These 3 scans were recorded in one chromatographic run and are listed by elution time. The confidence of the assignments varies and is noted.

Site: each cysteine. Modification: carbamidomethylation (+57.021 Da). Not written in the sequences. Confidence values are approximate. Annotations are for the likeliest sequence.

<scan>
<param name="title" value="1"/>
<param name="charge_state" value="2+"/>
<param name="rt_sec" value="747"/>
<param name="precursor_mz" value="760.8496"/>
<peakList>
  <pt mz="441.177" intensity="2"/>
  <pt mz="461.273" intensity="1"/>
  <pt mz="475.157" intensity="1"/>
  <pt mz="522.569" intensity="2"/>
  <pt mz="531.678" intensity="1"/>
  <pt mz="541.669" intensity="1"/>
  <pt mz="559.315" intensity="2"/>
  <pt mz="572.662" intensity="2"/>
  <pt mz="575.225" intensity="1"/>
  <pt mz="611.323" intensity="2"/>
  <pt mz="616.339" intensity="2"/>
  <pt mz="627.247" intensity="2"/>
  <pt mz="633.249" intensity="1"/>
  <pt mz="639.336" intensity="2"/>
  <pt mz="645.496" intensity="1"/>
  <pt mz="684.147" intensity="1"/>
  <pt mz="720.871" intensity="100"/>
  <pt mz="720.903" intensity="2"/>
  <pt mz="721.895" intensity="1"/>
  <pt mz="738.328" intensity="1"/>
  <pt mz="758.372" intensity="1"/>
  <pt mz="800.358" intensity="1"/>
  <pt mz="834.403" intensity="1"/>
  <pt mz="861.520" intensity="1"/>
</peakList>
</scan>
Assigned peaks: no ion series assigned
Rank 1: unassigned

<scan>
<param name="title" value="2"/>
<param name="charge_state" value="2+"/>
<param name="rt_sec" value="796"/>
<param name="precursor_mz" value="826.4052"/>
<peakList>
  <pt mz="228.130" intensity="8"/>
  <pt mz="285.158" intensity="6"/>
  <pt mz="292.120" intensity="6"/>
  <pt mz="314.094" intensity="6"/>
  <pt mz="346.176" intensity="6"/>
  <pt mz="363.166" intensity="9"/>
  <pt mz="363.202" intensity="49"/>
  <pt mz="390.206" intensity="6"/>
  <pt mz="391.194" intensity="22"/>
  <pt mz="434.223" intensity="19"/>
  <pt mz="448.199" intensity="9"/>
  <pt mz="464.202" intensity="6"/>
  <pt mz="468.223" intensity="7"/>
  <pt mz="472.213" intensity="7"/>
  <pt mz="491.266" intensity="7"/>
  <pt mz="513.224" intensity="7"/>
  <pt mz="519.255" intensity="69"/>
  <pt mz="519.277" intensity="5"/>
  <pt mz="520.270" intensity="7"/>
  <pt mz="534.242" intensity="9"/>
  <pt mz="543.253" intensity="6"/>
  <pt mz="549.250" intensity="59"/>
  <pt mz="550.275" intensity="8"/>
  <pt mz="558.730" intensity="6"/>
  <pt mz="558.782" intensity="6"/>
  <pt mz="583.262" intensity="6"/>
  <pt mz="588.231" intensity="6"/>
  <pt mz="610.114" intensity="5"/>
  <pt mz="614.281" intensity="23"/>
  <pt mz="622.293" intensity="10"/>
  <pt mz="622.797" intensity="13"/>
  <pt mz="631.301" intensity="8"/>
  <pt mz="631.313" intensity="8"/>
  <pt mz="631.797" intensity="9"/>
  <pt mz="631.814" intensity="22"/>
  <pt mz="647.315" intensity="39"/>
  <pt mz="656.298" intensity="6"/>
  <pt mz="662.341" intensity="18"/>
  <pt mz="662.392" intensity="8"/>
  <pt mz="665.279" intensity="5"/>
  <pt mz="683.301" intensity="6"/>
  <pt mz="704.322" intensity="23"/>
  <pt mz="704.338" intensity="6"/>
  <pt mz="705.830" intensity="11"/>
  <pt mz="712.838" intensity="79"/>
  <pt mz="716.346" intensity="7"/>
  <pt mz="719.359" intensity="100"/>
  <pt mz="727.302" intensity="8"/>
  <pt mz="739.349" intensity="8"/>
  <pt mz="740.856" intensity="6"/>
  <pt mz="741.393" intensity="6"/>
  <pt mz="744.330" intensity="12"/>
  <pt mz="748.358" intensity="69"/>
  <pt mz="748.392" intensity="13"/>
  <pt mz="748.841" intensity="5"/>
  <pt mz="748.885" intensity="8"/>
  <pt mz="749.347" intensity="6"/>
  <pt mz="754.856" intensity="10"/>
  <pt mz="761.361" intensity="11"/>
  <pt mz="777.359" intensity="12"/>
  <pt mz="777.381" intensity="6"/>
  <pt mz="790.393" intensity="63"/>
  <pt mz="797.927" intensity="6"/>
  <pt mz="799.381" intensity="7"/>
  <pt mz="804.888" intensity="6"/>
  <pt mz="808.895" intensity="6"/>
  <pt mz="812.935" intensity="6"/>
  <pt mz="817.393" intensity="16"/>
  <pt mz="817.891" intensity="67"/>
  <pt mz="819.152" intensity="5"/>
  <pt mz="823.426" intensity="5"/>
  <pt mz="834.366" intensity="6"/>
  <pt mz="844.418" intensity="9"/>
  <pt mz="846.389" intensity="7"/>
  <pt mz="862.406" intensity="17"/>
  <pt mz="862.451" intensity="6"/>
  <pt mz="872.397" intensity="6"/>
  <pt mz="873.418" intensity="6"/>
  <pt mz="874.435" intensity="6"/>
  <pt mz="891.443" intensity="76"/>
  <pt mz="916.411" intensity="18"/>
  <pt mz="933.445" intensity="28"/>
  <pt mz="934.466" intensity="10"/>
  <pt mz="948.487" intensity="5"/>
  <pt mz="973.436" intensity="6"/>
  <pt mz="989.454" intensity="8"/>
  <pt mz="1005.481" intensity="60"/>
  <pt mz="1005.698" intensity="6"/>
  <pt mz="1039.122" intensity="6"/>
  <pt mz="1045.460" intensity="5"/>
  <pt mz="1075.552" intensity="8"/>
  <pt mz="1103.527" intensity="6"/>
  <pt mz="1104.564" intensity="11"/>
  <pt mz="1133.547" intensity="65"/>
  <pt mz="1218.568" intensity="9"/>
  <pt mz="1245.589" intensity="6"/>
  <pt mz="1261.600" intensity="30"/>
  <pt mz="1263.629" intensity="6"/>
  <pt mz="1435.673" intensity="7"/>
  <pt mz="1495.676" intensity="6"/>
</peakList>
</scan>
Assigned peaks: {"228.130": "b3", "363.166": "int. AYQ", "363.202": "a4", "391.194": "b4", "434.223": "y4", "472.213": "int. QQNT", "519.255": "b5", "549.250": "y5", "622.293": "y12-H2O(2+)", "622.797": "y12-NH3(2+)", "631.301": "y12(2+)", "631.797": "y12(2+) isotope", "647.315": "b6", "662.341": "y6", "704.322": "y13-NH3(2+)", "712.838": "y13(2+)", "719.359": "y7", "739.349": "y14-H2O(2+)", "744.330": "b7-NH3", "748.358": "y14(2+)", "761.361": "b7", "790.393": "y8", "817.393": "prec-H2O(2+)", "817.891": "prec-NH3(2+)", "862.406": "b8", "873.418": "y9-H2O", "891.443": "y9", "916.411": "b9-NH3", "933.445": "b9", "973.436": "b10-NH3", "1005.481": "y10", "1075.552": "a11", "1103.527": "b11", "1133.547": "y11", "1218.568": "b12", "1261.600": "y12", "1495.676": "y14"}
Rank 1: GVAYQQNTAGLDTDAK
Confidence: high
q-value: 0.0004; Order taken from the database: G1-V2, T13-K16

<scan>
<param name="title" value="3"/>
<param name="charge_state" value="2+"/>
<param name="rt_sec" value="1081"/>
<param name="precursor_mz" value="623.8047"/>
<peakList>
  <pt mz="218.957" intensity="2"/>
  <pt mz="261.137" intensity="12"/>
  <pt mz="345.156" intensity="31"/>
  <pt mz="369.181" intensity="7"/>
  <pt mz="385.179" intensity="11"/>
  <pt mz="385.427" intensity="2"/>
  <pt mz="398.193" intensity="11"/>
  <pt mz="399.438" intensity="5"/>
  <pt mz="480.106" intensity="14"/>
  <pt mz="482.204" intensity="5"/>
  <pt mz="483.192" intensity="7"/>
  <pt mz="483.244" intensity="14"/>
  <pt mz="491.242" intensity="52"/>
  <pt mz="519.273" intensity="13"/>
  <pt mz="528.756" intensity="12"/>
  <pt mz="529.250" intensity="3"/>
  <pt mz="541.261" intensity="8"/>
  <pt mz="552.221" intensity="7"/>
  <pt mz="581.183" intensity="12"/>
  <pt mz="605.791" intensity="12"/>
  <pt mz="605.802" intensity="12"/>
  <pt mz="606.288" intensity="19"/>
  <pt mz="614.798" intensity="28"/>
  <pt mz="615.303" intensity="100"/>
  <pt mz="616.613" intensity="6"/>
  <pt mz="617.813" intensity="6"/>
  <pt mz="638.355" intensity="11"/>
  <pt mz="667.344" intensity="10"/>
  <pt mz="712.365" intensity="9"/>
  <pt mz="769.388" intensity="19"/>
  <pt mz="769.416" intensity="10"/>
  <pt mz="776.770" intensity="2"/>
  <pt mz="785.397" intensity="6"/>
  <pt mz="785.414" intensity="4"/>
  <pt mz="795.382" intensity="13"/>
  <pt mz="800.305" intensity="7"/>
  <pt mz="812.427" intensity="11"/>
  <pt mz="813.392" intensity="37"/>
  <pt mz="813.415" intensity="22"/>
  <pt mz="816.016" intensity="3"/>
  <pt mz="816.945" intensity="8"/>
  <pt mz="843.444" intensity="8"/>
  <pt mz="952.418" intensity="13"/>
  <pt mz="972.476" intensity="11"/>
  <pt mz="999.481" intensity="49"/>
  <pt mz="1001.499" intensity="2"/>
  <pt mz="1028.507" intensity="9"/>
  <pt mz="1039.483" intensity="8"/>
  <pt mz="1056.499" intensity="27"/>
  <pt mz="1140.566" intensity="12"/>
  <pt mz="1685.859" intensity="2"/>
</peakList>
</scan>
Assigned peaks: {"345.156": "int. TWG", "398.193": "b7-H2O(2+)", "483.244": "b4-H2O", "491.242": "b8-H2O(2+)", "528.756": "b9(2+)", "614.798": "prec-H2O(2+)", "615.303": "b5", "712.365": "b6", "795.382": "b7-H2O", "813.392": "b7", "999.481": "b8", "1028.507": "a9", "1039.483": "b9-NH3", "1056.499": "b9"}
Rank 1: RTWGNPTWGTA
Confidence: fairly high
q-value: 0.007; Order taken from the database: R1-N5, T10-A11

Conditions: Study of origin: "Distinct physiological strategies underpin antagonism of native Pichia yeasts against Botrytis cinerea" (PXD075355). Organisms in this study: Pichia kudriavzevii and Pichia kluyveri. Sample conditions: material: cells from culture; treatment: mono-culture. Proteins were digested with trypsin. Tandem mass spectra were obtained on timsTOF Pro.